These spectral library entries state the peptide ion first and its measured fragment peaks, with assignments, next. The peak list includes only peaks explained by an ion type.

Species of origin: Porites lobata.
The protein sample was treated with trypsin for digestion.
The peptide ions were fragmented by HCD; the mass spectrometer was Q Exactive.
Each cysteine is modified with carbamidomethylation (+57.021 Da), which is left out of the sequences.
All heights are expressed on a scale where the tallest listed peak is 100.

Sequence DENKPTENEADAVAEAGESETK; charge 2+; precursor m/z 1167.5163
217.082 [14%] "a2"
243.145 [37%] "int(NK)"
245.077 [29%] "b2"
248.160 [21%] "y2"
359.120 [19%] "b3"
377.202 [5%] "y3"
464.235 [29%] "y4"
469.203 [7%] "b4-H2O"
470.187 [19%] "b4-NH3"
487.215 [12%] "b4"
584.266 [5%] "b5"
593.278 [6%] "y5"
650.299 [32%] "y6"
721.336 [39%] "y7"
814.359 [11%] "b7"
850.378 [23%] "y8"
921.414 [51%] "y9"
924.410 [8%] "y18++"
988.458 [13%] "y19++"
1020.482 [12%] "y10"
1045.477 [20%] "y20++"
1057.443 [7%] "b9"
1091.521 [35%] "y11"
1100.998 [5%] "y21-H2O++"
1101.492 [7%] "y21-NH3++"
1109.997 [10%] "y21++"
1128.480 [8%] "b10"
1158.507 [20%] "precursor-H2O++"
1159.004 [43%] "precursor-NH3++"
1206.548 [14%] "y12"
1243.506 [20%] "b11"
1277.583 [18%] "y13"
1314.548 [6%] "b12"
1406.624 [10%] "y14"
1413.612 [18%] "b13"
1484.649 [10%] "b14"
1520.669 [19%] "y15"
1613.685 [10%] "b15"
1649.710 [6%] "y16"
1684.732 [7%] "b16"
1750.770 [7%] "y17"
1829.808 [7%] "y18-H2O"
1847.812 [100%] "y18"
1870.787 [6%] "b18"
Chance of being right: 99%

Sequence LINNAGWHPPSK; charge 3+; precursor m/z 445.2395
110.072 [23%] "imm(H)"
129.102 [30%] "y1-H2O"
130.086 [14%] "y1-NH3"
147.113 [33%] "y1"
159.091 [11%] "imm(W)"
199.180 [100%] "a2"
227.175 [15%] "b2"
234.144 [9%] "y2"
300.131 [13%] "int(NNA)"
331.198 [10%] "y3"
410.240 [7%] "y4-H2O"
428.250 [71%] "y4"
545.755 [8%] "y10-NH3++"
554.271 [12%] "y10++"
565.308 [8%] "y5"
808.410 [18%] "y7"
879.447 [13%] "y8"
Chance of being right: 99%

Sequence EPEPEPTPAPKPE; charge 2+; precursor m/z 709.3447
102.055 [40%] "a1"
199.108 [44%] "a2"
209.092 [43%] "b2-H2O"
226.155 [58%] "int(PK)"
227.102 [100%] "b2"
245.113 [92%] "y2"
319.679 [9%] "y6++"
338.134 [28%] "b3-H2O"
356.145 [12%] "b3"
394.245 [13%] "int(PAPK)"
418.729 [17%] "y8++"
425.203 [15%] "int(PEPT)"
470.261 [47%] "y4"
522.771 [8%] "y10-H2O++"
531.776 [24%] "y10++"
564.230 [21%] "b5-H2O"
592.343 [11%] "int(PTPAPK)"
638.351 [67%] "y6"
818.440 [13%] "y8-H2O"
836.450 [71%] "y8"
948.425 [7%] "b9"
1062.546 [33%] "y10"
Chance of being right: 99%

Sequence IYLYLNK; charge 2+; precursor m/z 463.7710
84.081 [3%] "imm(K-NH3)"
86.097 [100%] "imm(L/I)"
87.056 [1%] "imm(N)"
129.102 [12%] "y1-H2O"
130.086 [3%] "y1-NH3"
136.076 [55%] "imm(Y)"
147.113 [6%] "y1"
228.134 [2%] "int(LN)"
243.145 [2%] "y2-H2O"
244.129 [5%] "y2-NH3"
249.160 [56%] "a2"
261.155 [19%] "y2"
277.154 [27%] "b2"
357.213 [2%] "y3-NH3"
374.239 [10%] "y3"
390.238 [4%] "b3"
391.197 [1%] "int(YLN)"
440.218 [4%] "int(YLY)"
504.282 [1%] "int(LYLN)"
537.303 [10%] "y4"
650.387 [21%] "y5"
813.448 [7%] "y6"
Chance of being right: 99%